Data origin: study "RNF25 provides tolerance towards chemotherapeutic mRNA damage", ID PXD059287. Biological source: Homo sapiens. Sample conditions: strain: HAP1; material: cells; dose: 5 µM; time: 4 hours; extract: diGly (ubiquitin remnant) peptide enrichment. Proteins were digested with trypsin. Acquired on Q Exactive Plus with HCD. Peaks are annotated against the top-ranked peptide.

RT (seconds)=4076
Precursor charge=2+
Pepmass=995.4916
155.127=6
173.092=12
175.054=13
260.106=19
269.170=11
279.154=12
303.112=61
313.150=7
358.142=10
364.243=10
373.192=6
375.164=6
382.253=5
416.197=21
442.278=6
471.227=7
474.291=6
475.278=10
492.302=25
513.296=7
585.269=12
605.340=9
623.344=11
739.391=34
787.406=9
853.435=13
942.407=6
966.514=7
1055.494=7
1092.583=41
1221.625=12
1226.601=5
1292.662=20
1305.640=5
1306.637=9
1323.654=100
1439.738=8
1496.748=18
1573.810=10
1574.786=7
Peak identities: y1 (155.13); b2 (173.09); b4-H2O (313.15); internal PYN (375.16); y4 (442.28); y5 (605.34); y9 (1092.58); y10 (1221.63); y11 (1292.66); y12 (1439.74); y13 (1496.75)
Proposed peptide: TATGYGFAEPYNLYSSLK(+8.01)
Match probability: 99%
Molecular formula: C86[13C]6H132N18[15N]2O29; Theoretical neutral mass: 1988.9611 Da; Mass error: +3.8 ppm; Explained intensity: 24%; Bonds covered: 9 of 17; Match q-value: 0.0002; From protein: Phosphatidylinositol 3-kinase regulatory subunit alpha (PIK3R1, P27986); Neutral mass: 1988.969 Da